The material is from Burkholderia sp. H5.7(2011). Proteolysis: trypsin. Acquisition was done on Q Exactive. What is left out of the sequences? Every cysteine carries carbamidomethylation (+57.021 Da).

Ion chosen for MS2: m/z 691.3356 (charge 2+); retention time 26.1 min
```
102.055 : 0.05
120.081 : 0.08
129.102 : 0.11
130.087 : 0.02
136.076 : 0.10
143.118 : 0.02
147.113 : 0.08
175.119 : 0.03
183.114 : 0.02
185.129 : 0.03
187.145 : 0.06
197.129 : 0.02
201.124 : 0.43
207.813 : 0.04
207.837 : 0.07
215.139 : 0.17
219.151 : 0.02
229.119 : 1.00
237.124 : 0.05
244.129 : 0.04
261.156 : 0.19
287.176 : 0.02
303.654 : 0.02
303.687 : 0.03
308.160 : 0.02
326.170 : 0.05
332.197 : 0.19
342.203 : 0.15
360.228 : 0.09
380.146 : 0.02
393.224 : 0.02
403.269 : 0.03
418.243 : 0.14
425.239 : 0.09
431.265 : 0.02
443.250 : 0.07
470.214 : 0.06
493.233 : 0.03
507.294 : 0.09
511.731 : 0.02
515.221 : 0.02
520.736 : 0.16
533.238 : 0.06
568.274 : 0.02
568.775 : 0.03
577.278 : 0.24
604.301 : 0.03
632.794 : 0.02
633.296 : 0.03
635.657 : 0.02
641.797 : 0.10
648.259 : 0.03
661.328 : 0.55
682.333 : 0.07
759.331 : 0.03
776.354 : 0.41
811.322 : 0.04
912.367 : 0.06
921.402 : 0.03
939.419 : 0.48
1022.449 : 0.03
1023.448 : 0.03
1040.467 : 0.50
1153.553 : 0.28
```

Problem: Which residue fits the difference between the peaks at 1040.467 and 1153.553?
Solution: Gap: 113.086 | Match: leucine or isoleucine (L/I) | Residue mass: 113.084

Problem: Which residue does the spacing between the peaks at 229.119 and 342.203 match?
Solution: The separation is 113.084, consistent with leucine or isoleucine (L/I) at residue mass 113.084.

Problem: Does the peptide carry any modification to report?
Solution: Modifications to report: none.

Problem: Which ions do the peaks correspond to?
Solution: 147.113 y(1) +K; 418.243 y(3) +RD; 604.301 y(5) +AD; 661.328 y(6) +G; 776.354 y(7) +D; 939.419 y(8) +Y; 470.214 y(8)(2+); 1040.467 y(9) +T; 520.736 y(9)(2+); 1153.553 y(10) +L; 577.278 y(10)(2+); 641.797 y(11)(2+) +E; 229.119 b(2) +VE; 342.203 b(3) +L; 443.250 b(4) +T; 129.102 y(1)-H2O; 130.087 y(1)-NH3; 244.129 y(2)-H2O; 759.331 y(7)-NH3; 921.402 y(8)-H2O; 1022.449 y(9)-H2O; 1023.448 y(9)-NH3; 511.731 y(9)-H2O(2+); 568.274 y(10)-H2O(2+); 632.794 y(11)-H2O(2+); 425.239 b(4)-H2O; 201.124 a(2); 682.333 prec-H2O(2+); 187.145 int(LT-CO); 197.129 int(LT-H2O); 215.139 int(LT); 380.146 int(TYD); 493.233 int(LTYD); 102.055 imm. E; 136.076 imm. Y; 633.296 y(11)-H2O(2+) iso1

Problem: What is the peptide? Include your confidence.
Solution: VELTYDGADRDK
Probability correct: 99%

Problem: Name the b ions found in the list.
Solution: b2, b3 and b4.